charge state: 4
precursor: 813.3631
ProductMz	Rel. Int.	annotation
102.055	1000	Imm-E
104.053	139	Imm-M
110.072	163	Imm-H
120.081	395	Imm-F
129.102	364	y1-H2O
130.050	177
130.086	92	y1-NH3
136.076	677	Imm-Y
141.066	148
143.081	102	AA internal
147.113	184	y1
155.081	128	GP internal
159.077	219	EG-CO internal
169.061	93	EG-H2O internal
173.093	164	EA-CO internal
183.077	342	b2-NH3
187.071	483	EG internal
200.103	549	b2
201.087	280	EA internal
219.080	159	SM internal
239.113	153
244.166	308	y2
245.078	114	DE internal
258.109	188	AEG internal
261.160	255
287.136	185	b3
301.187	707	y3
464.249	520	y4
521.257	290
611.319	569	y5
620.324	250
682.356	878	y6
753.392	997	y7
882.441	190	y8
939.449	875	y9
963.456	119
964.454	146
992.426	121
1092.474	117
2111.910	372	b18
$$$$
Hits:
  AQSMLKEAMDEIGHDYYEAEGEAAFYGPK	90%
Molecular formula: C143H208N34O49S2 | Intensity explained: 87% | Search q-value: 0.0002

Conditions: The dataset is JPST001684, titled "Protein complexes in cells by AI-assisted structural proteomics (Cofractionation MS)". Sample origin: Bacillus subtilis subsp. subtilis str. 168. The sample: strain: 168. The protein sample was treated with trypsin for digestion. MS used: Q Exactive.